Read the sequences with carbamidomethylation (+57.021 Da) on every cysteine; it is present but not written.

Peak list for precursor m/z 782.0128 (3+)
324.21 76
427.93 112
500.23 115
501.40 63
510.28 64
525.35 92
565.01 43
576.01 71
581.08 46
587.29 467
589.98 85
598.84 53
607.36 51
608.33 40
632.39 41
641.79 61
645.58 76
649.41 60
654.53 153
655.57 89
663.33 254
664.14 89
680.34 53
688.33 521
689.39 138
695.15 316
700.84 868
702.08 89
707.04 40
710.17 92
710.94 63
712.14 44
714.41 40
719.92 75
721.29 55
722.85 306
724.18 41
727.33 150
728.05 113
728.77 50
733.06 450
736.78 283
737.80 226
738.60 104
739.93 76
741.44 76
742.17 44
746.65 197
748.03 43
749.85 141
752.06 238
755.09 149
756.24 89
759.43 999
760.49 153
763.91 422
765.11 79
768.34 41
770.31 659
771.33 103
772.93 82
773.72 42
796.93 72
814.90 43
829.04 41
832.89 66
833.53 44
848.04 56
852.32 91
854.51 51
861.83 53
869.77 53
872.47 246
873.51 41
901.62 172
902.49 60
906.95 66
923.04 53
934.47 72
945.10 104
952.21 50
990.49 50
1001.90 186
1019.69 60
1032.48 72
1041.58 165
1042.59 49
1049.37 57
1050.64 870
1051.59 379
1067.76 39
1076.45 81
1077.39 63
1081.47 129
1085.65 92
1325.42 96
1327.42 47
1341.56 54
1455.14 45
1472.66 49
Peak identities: 324.21 = b3-H2O, 500.23 = y4, 510.28 = y9^2, 525.35 = b5-H2O, 587.29 = y5, 589.98 = b11-H2O^2, 598.84 = b11^2, 632.39 = y11^2, 663.33 = b12^2 or b6-NH3, 680.34 = b6, 688.33 = y6, 689.39 = y6 isotope, 700.84 = y19^3, 733.06 = y20^3, 736.78 = b13^2, 741.44 = y7-H2O, 746.65 = y13^2, 759.43 = y7, 760.49 = y7 isotope, 829.04 = b15^2, 832.89 = y15^2, 852.32 = b8, 854.51 = y8-H2O, 872.47 = y8, 873.51 = y8 isotope, 901.62 = y16^2, 923.04 = b17^2, 945.10 = y17^2, 1001.90 = y18^2, 1041.58 = y19-H2O^2, 1050.64 = y19^2, 1076.45 = b20-H2O^2, 1081.47 = b10, 1085.65 = b20^2, 1325.42 = b12, 1472.66 = b13
Sequence: FPPNSHGDNDDEFIATSSTHR (confident)
PTMs: none | Molecular formula: C99H142N30O37 | Theoretical neutral mass: 2343.0152 Da | Share of listed intensity explained: 54% | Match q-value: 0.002 | Protein match: Protein SSD1 (SSD1, P24276) | Position in protein: 237-257 | Measured neutral mass: 2343.017 Da

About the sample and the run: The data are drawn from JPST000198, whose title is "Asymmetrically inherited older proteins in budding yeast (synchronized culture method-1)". Sample source (organism): Saccharomyces cerevisiae. The sample: material: daughter cells; treatment: alpha-factor synchronization; time: one cell cycle after G1 release; fraction: fraction 6. Proteins were subjected to digestion with trypsin. Measurements were performed with LTQ Orbitrap as the instrument. Fragment tolerance: 0.5 m/z.